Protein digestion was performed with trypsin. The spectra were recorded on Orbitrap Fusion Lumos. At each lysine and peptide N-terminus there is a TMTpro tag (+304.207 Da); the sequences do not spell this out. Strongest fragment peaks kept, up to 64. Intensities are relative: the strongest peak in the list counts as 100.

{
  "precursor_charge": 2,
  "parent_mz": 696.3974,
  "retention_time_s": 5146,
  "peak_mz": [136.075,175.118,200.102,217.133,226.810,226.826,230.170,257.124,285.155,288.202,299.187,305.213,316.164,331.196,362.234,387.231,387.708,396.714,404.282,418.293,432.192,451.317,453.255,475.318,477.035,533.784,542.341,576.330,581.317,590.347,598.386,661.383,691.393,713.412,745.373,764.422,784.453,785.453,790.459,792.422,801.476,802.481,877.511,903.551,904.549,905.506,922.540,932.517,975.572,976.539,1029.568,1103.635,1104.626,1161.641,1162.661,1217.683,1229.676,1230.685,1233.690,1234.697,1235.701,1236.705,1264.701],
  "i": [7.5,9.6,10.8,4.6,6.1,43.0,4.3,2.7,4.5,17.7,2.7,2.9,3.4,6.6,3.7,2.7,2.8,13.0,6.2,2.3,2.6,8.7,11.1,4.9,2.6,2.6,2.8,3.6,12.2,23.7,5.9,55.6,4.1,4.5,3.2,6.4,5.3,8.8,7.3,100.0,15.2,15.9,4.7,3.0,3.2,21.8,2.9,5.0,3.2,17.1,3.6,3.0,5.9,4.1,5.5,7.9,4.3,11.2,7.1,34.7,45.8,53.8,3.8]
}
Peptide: VADAMLAQGVI
Conf.: near certain
PTMs: only the fixed ones | Elemental formula: C55[13C]7H107N13[15N]2O18S | Calculated monoisotopic mass: 1390.7815 Da | Error: -0.9 ppm | Bonds covered: 7 of 10
Ion assignments: 404.28 b1 +V; 475.32 b2 +A; 590.35 b3 +D; 661.38 b4 +A; 792.42 b5 +M; 905.51 b6 +L; 976.54 b7 +A; 877.51 a6; 257.12 internal AQG; 285.16 internal QGV; 305.21 tag ion